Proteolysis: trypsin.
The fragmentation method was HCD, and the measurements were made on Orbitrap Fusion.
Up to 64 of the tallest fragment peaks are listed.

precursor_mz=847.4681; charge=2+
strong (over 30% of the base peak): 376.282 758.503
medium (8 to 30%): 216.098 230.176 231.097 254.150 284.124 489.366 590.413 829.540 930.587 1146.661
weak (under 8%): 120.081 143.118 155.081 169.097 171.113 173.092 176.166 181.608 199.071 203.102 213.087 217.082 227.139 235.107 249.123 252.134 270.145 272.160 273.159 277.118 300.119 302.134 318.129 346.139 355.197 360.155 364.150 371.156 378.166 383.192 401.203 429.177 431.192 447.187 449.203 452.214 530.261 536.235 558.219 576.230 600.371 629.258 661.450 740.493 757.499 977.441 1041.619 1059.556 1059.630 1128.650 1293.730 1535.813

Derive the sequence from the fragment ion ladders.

With a charge of 2+, the precursor at m/z 847.4681 amounts to 1692.922 Da as a neutral molecule.

y ions read from the C-terminal end; the starting point is water plus a proton (19.018):
y1 376.282: +357.264 = K(+229.16)
y2 489.366: +113.084 = L/I
y3 590.413: +101.047 = T
y4 661.450: +71.037 = A
y5 758.503: +97.053 = P
y6 829.540: +71.037 = A
y7 930.587: +101.047 = T
y8 1059.630: +129.043 = E
y9 1146.661: +87.031 = S
y10 1293.730: +147.069 = F
Between the last y ion and the whole peptide (MH+): 400.20 = a stretch of undetermined residues

With a proton (1.007) as the starting point, the b ladder from the N-terminus reads:
b2 171.113: +170.106 = a gap that fits A + V, or G + L/I (order open)
b3 272.160: +101.047 = T
b4 401.203: +129.043 = E

The steps fix (170.106 Da)TEFSETAPATLK[TMT6plex], where a mass stands for residues that they leave open. L is written for L/I.

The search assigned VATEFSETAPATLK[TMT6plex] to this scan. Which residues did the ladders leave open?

170.106 Da is VA, whose residues add up to 170.106.
Peptide mass: 1692.914 Da (calculated).

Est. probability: 0.99
Annotation:
m/z 758.503: y5
m/z 376.282: y1
m/z 829.540: y6
m/z 930.587: y7
m/z 590.413: y3
m/z 489.366: y2
m/z 1146.661: y9
m/z 231.097: int(TE)
m/z 254.150: b3-H2O
m/z 284.124: int(ATE-H2O)
m/z 661.450: y4
m/z 171.113: b2
m/z 272.160: b3
m/z 1059.630: y8
m/z 383.192: b4-H2O
m/z 300.119: int(SET-H2O)
m/z 213.087: int(TE-H2O)
m/z 740.493: y5-H2O
m/z 302.134: int(ATE)
m/z 1293.730: y10
m/z 378.166: int(TEF)
m/z 346.139: int(EFS-H2O)
m/z 270.145: int(TAP)
m/z 173.092: int(AT)
m/z 203.102: int(TE-CO)
m/z 120.081: Imm-F
m/z 143.118: a2
m/z 155.081: int(AT-H2O)
m/z 277.118: int(EF)
m/z 169.097: int(AP)
m/z 401.203: b4
m/z 449.203: int(ATEF)
m/z 199.071: int(SE-H2O)
m/z 217.082: int(SE)
m/z 252.134: int(TAP-H2O)
m/z 249.123: int(EF-CO)
m/z 1128.650: y9-H2O
m/z 1041.619: y8-H2O
m/z 360.155: int(TEF-H2O)
m/z 530.261: b5-H2O
m/z 364.150: int(EFS)
m/z 235.107: int(FS)
m/z 318.129: int(SET)